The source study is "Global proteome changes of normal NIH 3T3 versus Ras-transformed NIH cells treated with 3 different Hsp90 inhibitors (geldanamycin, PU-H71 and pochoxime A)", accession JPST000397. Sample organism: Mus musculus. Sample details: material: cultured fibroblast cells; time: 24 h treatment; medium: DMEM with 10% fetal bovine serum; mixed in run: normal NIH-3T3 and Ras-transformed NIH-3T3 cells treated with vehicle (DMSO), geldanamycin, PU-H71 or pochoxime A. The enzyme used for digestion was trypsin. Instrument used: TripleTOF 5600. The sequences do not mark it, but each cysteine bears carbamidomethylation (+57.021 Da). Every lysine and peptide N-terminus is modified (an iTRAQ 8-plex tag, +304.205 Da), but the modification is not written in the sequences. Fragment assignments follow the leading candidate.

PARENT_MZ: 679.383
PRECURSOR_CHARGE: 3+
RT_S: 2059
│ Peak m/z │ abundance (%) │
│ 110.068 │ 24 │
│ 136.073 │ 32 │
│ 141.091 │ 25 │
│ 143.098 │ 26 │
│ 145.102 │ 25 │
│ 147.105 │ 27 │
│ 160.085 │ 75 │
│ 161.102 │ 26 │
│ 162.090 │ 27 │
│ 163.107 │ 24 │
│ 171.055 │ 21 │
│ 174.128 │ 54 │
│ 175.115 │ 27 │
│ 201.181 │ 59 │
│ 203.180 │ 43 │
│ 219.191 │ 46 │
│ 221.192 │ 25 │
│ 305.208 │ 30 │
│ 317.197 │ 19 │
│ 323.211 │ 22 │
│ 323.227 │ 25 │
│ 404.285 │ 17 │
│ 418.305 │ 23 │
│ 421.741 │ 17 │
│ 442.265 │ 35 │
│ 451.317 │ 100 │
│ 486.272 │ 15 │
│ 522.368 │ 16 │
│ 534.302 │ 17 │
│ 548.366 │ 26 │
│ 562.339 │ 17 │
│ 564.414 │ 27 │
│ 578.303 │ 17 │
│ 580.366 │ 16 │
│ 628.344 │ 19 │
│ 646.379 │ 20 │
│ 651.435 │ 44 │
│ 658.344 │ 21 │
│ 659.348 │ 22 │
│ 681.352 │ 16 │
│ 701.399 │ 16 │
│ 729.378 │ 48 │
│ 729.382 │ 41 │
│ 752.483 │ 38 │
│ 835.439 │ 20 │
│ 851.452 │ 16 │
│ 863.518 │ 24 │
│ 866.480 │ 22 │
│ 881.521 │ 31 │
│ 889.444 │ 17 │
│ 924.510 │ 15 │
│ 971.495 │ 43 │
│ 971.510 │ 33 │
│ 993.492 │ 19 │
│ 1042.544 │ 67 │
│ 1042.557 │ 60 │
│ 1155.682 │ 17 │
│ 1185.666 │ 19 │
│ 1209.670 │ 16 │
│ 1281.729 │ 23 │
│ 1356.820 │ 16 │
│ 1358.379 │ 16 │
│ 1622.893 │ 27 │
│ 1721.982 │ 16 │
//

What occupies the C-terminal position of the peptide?
Lysine, i.e. K.

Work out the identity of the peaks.
451.317: y1 +K
651.435: y3 +SI
752.483: y4 +T
881.521: y5 +E
442.265: b1 +H
658.344: b3 +SE
729.382: b4 +A
421.741: b5++ +L
971.510: b6 +E
1042.544: b7 +A
863.518: y5-H2O

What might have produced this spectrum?
HSEALEALETSIK, 99%

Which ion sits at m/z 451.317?
mz=451.317; ion=y1; description=the last residue (K), charge 1+

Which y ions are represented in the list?
y1, y3, y4 and y5.